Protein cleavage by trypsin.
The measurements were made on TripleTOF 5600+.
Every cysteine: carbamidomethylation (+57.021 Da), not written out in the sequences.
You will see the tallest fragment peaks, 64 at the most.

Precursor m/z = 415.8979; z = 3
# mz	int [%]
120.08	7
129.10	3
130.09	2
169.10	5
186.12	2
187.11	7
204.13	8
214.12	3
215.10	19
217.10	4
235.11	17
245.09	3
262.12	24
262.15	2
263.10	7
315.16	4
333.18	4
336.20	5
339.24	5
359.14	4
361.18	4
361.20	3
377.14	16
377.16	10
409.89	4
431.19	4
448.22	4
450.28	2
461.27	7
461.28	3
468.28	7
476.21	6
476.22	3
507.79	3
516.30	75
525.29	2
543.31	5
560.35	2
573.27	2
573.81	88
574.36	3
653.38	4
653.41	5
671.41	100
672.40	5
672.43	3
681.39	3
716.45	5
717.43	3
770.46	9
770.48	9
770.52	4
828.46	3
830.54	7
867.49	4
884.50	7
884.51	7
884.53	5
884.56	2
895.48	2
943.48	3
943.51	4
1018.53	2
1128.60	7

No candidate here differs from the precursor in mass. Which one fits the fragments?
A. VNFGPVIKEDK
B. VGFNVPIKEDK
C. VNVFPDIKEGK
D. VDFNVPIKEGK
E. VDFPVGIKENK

The answer is VDFNVPIKEGK, option D. The b and y ion matches total 1 for A, 1 for B, 5 for C, 12 for D and 4 for E.

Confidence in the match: 99%
Fragment ions: imm F (120.08), y1-H2O (129.10), a2 (187.11), y2 (204.13), b2 (215.10), int. DF-CO (235.11), int. FN (262.12), int. DF (263.10), y3-H2O (315.16), y3 (333.18), y6(2+) (336.20), int. PIK (339.24), p-H2O(3+) (409.89), a4 (448.22), y4 (461.27), int. PIKE (468.28), b4 (476.21), y9-NH3(2+) (507.79), y9(2+) (516.30), y10(2+) (573.81), y5 (574.36), y6-H2O (653.41), y6 (671.41), y7 (770.48), y8-NH3 (867.49), y8 (884.51), y10-H2O (1128.60)